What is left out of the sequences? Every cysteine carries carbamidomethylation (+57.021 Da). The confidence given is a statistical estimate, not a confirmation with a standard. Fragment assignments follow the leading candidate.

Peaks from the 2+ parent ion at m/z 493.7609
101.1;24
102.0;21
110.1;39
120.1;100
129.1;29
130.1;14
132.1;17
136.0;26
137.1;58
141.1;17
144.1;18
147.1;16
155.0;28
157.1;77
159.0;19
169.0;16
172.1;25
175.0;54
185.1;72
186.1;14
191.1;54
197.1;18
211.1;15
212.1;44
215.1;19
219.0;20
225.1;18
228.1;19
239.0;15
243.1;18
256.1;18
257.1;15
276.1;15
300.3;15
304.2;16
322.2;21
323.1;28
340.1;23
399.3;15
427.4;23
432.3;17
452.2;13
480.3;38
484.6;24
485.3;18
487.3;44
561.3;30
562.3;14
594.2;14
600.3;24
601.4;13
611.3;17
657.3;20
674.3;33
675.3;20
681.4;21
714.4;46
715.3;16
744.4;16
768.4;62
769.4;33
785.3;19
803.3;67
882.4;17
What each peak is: 212.1 -> y2 | 340.1 -> y3 | 487.3 -> y4 | 600.3 -> y5 | 657.3 -> y6 | 714.4 -> y7 | 172.1 -> b2 | 137.1 -> y1-H2O | 322.2 -> y3-H2O | 323.1 -> y3-NH3 | 256.1 -> b3-NH3 | 144.1 -> a2 | 155.0 -> b2-NH3 or y1 | 120.1 -> Imm-F | 715.3 -> y7 isotope
Ranked matches:
#1 NGTGGLFQGK[Label:13C(6)15N(2)] 99%
Modified residues: a heavy SILAC label on K10; Precursor error: +0.0 ppm; Bonds covered: 7 of 9; Taxon: Homo sapiens; Measured neutral mass: 985.507 Da

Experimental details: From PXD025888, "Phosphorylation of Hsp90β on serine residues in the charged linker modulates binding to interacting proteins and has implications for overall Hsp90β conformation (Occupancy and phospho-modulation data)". The analysed material came from Homo sapiens. Instrument | Orbitrap Fusion. Expect fragment mass errors of up to 0.5 m/z.